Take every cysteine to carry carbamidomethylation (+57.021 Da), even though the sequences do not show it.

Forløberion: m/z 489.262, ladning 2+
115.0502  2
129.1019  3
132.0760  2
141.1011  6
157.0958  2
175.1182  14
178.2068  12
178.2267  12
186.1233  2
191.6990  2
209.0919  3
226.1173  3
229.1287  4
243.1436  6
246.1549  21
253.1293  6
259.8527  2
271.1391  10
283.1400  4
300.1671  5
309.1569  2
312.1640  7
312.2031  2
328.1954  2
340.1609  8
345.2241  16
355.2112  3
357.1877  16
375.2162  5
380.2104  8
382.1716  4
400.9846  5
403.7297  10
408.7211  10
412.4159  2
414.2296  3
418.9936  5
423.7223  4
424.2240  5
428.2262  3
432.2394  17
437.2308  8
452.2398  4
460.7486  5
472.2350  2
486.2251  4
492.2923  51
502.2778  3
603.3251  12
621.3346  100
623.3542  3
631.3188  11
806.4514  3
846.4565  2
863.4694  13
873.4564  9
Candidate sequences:
* NK[GG]EFVAR	99%
PTMs: a diglycine remnant of ubiquitin on K2 | Formula: C42H68N14O13 | Theoretical neutral mass: 976.5090 Da | Share of listed intensity explained: 58% | From protein: DNA-dependent protein kinase catalytic subunit (PRKDC, P78527) | Organism: Homo sapiens | Observed mass: 976.509 Da
Labelled peaks:
621.3346: y(5)
492.2923: y(4)
246.1549: y(2)
432.2394: y(6)(2+)
345.2241: y(3)
357.1877: b(2)
175.1182: y(1)
863.4694: y(6)
603.3251: y(5)-H2O
340.1609: b(2)-NH3
486.2251: b(3)
229.1287: y(2)-NH3
423.7223: y(6)-NH3(2+)
328.1954: y(3)-NH3

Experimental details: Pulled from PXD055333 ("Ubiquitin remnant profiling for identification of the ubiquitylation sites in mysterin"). The sample analysed here came from Homo sapiens. Sample conditions: strain: HEK293T; material: cells; genotype: mysterin RING finger and RZ finger mutant (H4014N/H4509A) overexpression; extract: K-ε-GG ubiquitin remnant peptide enrichment. Enzyme used for proteolysis: trypsin. MS/MS on Orbitrap Fusion Lumos, fragmentation by HCD.